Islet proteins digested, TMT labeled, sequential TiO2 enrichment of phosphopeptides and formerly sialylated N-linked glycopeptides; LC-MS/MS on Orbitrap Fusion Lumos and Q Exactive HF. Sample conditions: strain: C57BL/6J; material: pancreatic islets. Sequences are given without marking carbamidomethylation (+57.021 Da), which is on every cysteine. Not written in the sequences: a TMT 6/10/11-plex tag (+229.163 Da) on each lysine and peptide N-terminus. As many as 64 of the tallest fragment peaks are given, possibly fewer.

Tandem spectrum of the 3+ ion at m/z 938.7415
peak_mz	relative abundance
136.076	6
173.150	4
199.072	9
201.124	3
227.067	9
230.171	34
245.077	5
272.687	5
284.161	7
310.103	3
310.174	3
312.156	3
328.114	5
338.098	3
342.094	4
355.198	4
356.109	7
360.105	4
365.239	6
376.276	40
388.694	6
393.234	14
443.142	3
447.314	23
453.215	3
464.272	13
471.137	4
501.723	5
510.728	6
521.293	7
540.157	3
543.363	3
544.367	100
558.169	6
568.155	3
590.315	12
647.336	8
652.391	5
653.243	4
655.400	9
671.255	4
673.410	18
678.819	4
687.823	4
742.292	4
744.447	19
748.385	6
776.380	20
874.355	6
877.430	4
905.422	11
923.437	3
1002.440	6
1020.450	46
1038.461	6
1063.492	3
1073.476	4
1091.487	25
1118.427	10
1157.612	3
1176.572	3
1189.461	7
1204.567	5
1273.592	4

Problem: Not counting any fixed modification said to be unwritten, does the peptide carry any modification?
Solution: Yes, the following: phosphorylation on S4 and phosphorylation on S11.

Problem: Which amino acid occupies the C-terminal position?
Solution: K, that is, lysine.

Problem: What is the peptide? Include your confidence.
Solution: YAGS(ph)GEEDALS(ph)EEDDLAEPAK - 99%

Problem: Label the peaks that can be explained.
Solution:
y1	376.276
y2	447.314
y3	544.367
y3^2+	272.687
y4	673.410
y5	744.447
b1	393.234
b2	464.272
b3	521.293
b6	874.355
b8	1118.427
b9	1189.461
y4-H2O	655.400
b4-H3PO4	590.315
b5-H3PO4	647.336
b6-H3PO4	776.380
b7-H3PO4	905.422
b8-H3PO4	1020.450
b9-H3PO4	1091.487
b10-H3PO4	1204.567
a1	365.239
internal-ED-H2O	227.067
internal-ED	245.077
internal-EDD-H2O	342.094
internal-EDD	360.105
imm Y	136.076
intact tag	230.171

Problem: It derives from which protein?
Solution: Terminal uridylyltransferase 7 (Tut7, Q5BLK4), residues 881 to 901.

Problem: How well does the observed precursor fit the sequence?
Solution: m/z calculated: 938.7398. Resulting error: +1.8 ppm.

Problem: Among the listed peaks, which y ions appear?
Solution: y1, y2, y3, y4 and y5.